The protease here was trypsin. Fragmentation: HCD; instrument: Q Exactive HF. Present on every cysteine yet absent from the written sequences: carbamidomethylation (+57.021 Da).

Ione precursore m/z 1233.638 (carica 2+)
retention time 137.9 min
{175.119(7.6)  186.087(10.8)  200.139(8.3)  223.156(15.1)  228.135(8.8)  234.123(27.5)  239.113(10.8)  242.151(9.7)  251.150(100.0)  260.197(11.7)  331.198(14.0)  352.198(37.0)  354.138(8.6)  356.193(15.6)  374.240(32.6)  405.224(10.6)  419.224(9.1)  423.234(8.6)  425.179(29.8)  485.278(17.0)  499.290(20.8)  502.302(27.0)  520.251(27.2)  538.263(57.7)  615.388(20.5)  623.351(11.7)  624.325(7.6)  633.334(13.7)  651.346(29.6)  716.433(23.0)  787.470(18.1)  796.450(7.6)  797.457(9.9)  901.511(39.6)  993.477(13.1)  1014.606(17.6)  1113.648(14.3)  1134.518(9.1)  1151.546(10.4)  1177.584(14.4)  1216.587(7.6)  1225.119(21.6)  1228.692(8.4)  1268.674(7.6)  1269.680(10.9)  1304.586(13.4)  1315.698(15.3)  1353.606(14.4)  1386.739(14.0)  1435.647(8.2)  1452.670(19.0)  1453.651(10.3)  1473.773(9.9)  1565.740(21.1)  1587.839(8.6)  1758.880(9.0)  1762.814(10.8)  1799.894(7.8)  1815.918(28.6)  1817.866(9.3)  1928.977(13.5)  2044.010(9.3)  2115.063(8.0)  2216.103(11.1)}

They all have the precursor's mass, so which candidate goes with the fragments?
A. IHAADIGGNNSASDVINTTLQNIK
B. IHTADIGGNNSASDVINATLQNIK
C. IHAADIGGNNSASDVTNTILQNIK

B fits best.

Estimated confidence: 99%
Fragment annotation: y(2)+ (260.197); y(3)+ (374.240); y(4)+ (502.302); y(5)+ (615.388); y(6)+ (716.433); y(7)+ (787.470); y(8)+ (901.511); y(9)+ (1014.606); y(10)+ (1113.648); y(11)+ (1228.692); y(13)+ (1386.739); y(14)+ (1473.773); y(15)+ (1587.839); y(17)+ (1758.880); y(18)+ (1815.918); y(19)+ (1928.977); y(20)+ (2044.010); y(21)+ (2115.063); y(22)+ (2216.103); b(2)+ (251.150); b(3)+ (352.198); b(4)+ (423.234); b(5)+ (538.263); b(6)+ (651.346); b(10)+ (993.477); b(12)+ (1151.546); b(14)+ (1353.606); b(15)+ (1452.670); b(16)+ (1565.740); y(4)-NH3+ (485.278); b(4)-H2O+ (405.224); b(5)-H2O+ (520.251); b(6)-H2O+ (633.334); b(12)-NH3+ (1134.518); b(15)-NH3+ (1435.647); a(2)+ (223.156); a(6)+ (623.351); precursor-NH3++ (1225.119); int(NA) (186.087); int(IN-CO) (200.139); int(IN) (228.135); int(HT) (239.113); int(LQ) (242.151); int(LQN) (356.193); int(HTAD) (425.179)